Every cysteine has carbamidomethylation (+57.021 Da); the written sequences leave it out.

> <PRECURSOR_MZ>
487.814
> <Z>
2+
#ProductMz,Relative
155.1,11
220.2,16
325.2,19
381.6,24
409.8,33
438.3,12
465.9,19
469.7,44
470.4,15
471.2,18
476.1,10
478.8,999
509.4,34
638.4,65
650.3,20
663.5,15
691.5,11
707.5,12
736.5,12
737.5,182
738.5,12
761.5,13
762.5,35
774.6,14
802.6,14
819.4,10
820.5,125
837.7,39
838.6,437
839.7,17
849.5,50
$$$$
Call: K(+8)TVEALGLK(+8) [0.99]
PTMs: a heavy SILAC label on K1 and a heavy SILAC label on K9
Molecular formula: C31[13C]12H79N7[15N]4O13
Share of listed intensity explained: 82%
Protein: Large ribosomal subunit protein uL30 (rpmD, A6QJ74)
Position in protein: 21-29
Organism: Staphylococcus aureus
Precursor neutral mass: 973.613 Da
Stretches of unproven order: A5-L6, G7-L8
Peak assignments: precursor-H2O++ (478.8); y8+ (838.6); y7+ (737.5); b8+ (820.5); y6+ (638.4); y5+ (509.4); b6+ (650.3); y3+ (325.2); y8+ M+1 (839.7); y7+ M+1 (738.5)

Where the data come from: Species: Staphylococcus aureus subsp. aureus str. Newman. Experimental condition: strain: Newman; material: cells; medium: chemically defined medium without methionine; treatment: methionine addition after methionine deprivation; dose: 10 mM methionine. The peptides result from digestion with trypsin. Low-resolution MS/MS; allow 0.5 m/z on fragment masses.